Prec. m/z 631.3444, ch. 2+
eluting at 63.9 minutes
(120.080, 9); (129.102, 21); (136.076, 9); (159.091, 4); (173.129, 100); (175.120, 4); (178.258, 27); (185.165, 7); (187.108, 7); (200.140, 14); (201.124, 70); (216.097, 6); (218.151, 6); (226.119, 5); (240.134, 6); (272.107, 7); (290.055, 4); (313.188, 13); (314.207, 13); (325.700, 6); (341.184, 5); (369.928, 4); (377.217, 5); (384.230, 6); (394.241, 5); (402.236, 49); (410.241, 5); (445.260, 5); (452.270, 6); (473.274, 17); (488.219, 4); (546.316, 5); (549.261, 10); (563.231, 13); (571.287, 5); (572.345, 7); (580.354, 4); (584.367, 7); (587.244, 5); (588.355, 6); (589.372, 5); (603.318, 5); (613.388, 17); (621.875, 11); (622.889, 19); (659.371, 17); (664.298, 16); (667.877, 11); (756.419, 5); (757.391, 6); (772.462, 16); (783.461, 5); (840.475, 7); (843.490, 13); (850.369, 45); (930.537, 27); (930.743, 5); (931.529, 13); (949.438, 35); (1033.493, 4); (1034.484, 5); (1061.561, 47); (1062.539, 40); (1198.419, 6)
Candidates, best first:
* TVMSALSVAPSKA (prob. 0.99)
Modified residues: none
Molecular formula: C54H96N14O18S
Precursor mass error: -0.4 ppm
Matched intensity: 46%
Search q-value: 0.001
Fragment matches:
(120.080, 9) [n/a]; (129.102, 21) [n/a]; (136.076, 9) [n/a]; (159.091, 4) [n/a]; (173.129, 100) [a2]; (175.120, 4) [n/a]; (178.258, 27) [n/a]; (185.165, 7) [n/a]; (187.108, 7) [internal-SV]; (200.140, 14) [y2-H2O]; (201.124, 70) [b2]; (216.097, 6) [n/a]; (218.151, 6) [y2]; (226.119, 5) [n/a]; (240.134, 6) [n/a]; (272.107, 7) [n/a]; (290.055, 4) [n/a]; (313.188, 13) [internal-PSK]; (314.207, 13) [n/a]; (325.700, 6) [n/a]; (341.184, 5) [n/a]; (369.928, 4) [n/a]; (377.217, 5) [n/a]; (384.230, 6) [y4-H2O]; (394.241, 5) [n/a]; (402.236, 49) [y4]; (410.241, 5) [n/a]; (445.260, 5) [n/a]; (452.270, 6) [n/a]; (473.274, 17) [y5]; (488.219, 4) [n/a]; (546.316, 5) [n/a]; (549.261, 10) [n/a]; (563.231, 13) [n/a]; (571.287, 5) [n/a]; (572.345, 7) [y6]; (580.354, 4) [n/a]; (584.367, 7) [n/a]; (587.244, 5) [n/a]; (588.355, 6) [n/a]; (589.372, 5) [n/a]; (603.318, 5) [b6]; (613.388, 17) [n/a]; (621.875, 11) [n/a]; (622.889, 19) [n/a]; (659.371, 17) [y7]; (664.298, 16) [n/a]; (667.877, 11) [n/a]; (756.419, 5) [n/a]; (757.391, 6) [n/a]; (772.462, 16) [y8]; (783.461, 5) [n/a]; (840.475, 7) [n/a]; (843.490, 13) [y9]; (850.369, 45) [n/a]; (930.537, 27) [y10]; (930.743, 5) [n/a]; (931.529, 13) [n/a]; (949.438, 35) [n/a]; (1033.493, 4) [n/a]; (1034.484, 5) [n/a]; (1061.561, 47) [y11]; (1062.539, 40) [n/a]; (1198.419, 6) [n/a]

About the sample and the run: The sample was sourced from Homo sapiens. Sample details: clinical group: acute myeloid leukemia; extract: HLA-bound peptides (immunoprecipitation). Enzyme field: none; sample not digested. The method of fragmentation was HCD.